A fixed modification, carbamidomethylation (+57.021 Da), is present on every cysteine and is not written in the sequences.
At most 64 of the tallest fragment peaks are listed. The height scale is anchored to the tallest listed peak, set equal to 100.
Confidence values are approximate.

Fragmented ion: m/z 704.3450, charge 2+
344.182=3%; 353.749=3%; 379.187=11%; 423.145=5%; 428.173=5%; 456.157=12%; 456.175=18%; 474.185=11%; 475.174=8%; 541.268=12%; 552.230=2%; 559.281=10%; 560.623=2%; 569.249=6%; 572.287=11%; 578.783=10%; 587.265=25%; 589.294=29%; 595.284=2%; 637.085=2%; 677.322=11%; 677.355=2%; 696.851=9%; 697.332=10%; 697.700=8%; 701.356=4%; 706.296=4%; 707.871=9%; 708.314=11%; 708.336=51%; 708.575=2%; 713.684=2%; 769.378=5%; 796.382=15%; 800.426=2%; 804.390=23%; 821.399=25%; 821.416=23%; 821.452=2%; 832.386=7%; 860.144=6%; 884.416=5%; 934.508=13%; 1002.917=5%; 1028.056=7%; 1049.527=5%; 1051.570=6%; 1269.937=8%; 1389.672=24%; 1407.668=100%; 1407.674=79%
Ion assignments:
* 1407.67 = parent
* 708.34 = y6
* 589.29 = y10²⁺
* 587.27 = b5
* 821.42 = y7
* 804.39 = y7-NH3
* 456.18 = b4-H2O
* 796.38 = b7-H2O
* 934.51 = y8
* 474.19 = b4
* 569.25 = b5-H2O
* 884.42 = b8-NH3
* 1049.53 = y9
Interpretation: ETQDLLNSCTVK
Match confidence: 90%
Could also be: nothing close
PTMs: only the fixed ones; Elemental formula: C57H98N16O23S; Matched intensity: 45%; Cleavages seen: 5 of 11; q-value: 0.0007; Order not shown by the fragments: E1-T2, N7-K12

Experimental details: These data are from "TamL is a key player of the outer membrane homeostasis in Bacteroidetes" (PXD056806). Derived from Flavobacterium johnsoniae. Recorded for this sample: medium: CYE medium. The peptides come from proteins digested with trypsin. Acquisition was done on timsTOF Pro.